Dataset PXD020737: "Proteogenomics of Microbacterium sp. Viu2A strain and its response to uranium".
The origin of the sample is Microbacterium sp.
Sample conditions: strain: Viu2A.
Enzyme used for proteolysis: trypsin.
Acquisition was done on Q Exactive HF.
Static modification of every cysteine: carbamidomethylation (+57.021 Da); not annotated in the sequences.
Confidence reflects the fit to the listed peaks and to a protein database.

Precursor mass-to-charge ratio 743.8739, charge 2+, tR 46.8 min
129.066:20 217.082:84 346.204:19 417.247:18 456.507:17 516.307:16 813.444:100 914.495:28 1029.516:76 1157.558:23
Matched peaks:
- 346.20: y3
- 417.25: y4
- 516.31: y5
- 813.44: y8
- 914.50: y9
- 1029.52: y10
- 1157.56: y11
- 217.08: b2
Proposed peptide: TDIQDTPAEVAAQK (0.99)
Formula: C62H103N17O25 | Monoisotopic mass: 1485.7311 Da | Precursor mass error: +1.4 ppm | Bond coverage: 8 of 13 | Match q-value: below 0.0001 | Protein match: Acetylglutamate kinase (argB, A0ACD4B9X3) | Residues whose order the peaks leave open: T1-D2, P7-E9, A12-K14